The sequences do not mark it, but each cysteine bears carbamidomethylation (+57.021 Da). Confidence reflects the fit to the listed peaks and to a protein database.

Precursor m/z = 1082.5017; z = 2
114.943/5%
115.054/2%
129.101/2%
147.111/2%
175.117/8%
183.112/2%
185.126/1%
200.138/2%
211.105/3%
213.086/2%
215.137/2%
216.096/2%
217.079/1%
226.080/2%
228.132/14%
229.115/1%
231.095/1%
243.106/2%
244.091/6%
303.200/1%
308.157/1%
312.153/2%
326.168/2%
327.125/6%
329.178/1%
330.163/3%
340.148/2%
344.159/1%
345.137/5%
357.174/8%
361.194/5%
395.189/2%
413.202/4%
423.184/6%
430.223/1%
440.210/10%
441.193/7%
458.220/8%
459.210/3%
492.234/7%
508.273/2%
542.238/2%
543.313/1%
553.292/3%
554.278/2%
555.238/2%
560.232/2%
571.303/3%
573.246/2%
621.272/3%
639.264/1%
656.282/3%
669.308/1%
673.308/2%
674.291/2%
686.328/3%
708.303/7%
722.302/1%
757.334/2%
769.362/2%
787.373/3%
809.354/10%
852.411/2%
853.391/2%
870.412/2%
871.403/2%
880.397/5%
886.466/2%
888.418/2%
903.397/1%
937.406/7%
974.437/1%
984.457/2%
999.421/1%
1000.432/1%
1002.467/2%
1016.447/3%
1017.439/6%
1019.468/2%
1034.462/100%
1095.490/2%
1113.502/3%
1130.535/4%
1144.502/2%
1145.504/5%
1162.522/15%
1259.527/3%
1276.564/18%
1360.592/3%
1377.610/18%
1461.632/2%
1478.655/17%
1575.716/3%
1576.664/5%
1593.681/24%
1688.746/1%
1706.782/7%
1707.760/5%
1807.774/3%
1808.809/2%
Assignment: LNETLDTTNQPGATSEMWR
Conf.: near certain, 99%
Modified residues: none
Calculated monoisotopic mass: 2162.9902 Da
Mass error: -0.6 ppm
Share of listed intensity explained: 81%
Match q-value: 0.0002
Observed mass: 2162.989 Da
Stretches of unproven order: L1-N2
Fragment assignments:
- 175.117: y1
- 361.194: y2
- 492.234: y3
- 621.272: y4
- 708.303: y5
- 809.354: y6
- 880.397: y7
- 937.406: y8
- 1034.462: y9
- 1162.522: y10
- 1276.564: y11
- 1377.610: y12
- 1478.655: y13
- 1593.681: y14
- 228.132: b2
- 357.174: b3
- 458.220: b4
- 571.303: b5
- 686.328: b6
- 787.373: b7
- 888.418: b8
- 1002.467: b9
- 1016.447: y9-H2O
- 1017.439: y9-NH3
- 1144.502: y10-H2O
- 1145.504: y10-NH3
- 573.246: y10-NH3 2+
- 1259.527: y11-NH3
- 1360.592: y12-NH3
- 1461.632: y13-NH3
- 1576.664: y14-NH3
- 1688.746: y15-H2O
- 211.105: b2-NH3
- 340.148: b3-NH3
- 440.210: b4-H2O
- 441.193: b4-NH3
- 553.292: b5-H2O
- 554.278: b5-NH3
- 669.308: b6-NH3
- 769.362: b7-H2O
- 870.412: b8-H2O
- 871.403: b8-NH3
- 984.457: b9-H2O
- 1113.502: b10-NH3
- 200.138: a2
- 329.178: a3
- 430.223: a4
- 213.086: internal ET-H2O
- 215.137: internal TL
- 216.096: internal TN
- 217.079: internal DT
- 226.080: internal NE-H2O
- 229.115: internal LD
- 231.095: internal ET
- 243.106: internal NQ
- 244.091: internal NE
- 312.153: internal TLD-H2O
- 327.125: internal NET-H2O
- 330.163: internal TLD
- 345.137: internal NET

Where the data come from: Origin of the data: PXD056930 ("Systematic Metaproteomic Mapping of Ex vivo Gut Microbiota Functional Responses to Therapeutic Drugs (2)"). The study tests how 312 therapeutic compounds affect the metaproteomes of six ex vivo cultured human gut microbiota, looking at functional redundancy and antimicrobial resistance proteins. This deposit holds two label-free runs from the drug-screen plates. Recorded for this sample: organism: human gut metagenome; material: feces (ex vivo cultured gut microbiota). The proteins were cleaved with trypsin. The instrument was Orbitrap Exploris 480, and the fragmentation method was HCD.